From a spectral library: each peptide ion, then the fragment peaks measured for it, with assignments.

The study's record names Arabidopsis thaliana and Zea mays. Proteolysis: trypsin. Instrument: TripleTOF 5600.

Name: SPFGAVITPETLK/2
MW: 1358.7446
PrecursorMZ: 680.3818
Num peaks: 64
120.084 46 imm(F)
147.118 20 y1
157.102 35 a2
185.096 50 b2
205.106 22
217.137 26
227.105 17 PE internal
276.137 37 FGA internal
302.158 29 PFG internal
310.148 22 TPE-H2O internal
314.153 55 b3-H2O
328.154 38 TPE internal
328.172 20
332.168 30 b3
345.179 17
347.215 15
361.252 15 y3
361.275 13
373.190 26 PFGA internal
389.186 31 b4
423.241 14
432.232 37 a5
441.238 22 ITPE internal
442.214 46 b5-H2O
444.268 22
460.201 13
460.226 58 b5
472.260 37 y4-H2O
514.257 13
524.266 18
531.291 20 a6
531.312 27
542.286 22
559.282 39 b6
559.301 26
587.337 80 y5
587.353 81
587.366 81
637.368 13
644.373 22
672.377 16 b7
688.364 33
688.393 74 y6
689.418 15
783.459 16 y7-H2O
801.444 31
801.480 98 y7
801.520 17
802.461 31
900.519 58
900.549 69 y8
901.571 15
971.576 15 y9
971.612 20
972.565 27
1028.577 74
1028.600 100 y10
1028.632 63
1028.672 15
1029.652 17
1175.663 59 y11
1175.692 35
1272.703 27 y12
1359.782 39
Match confidence: very high, 99%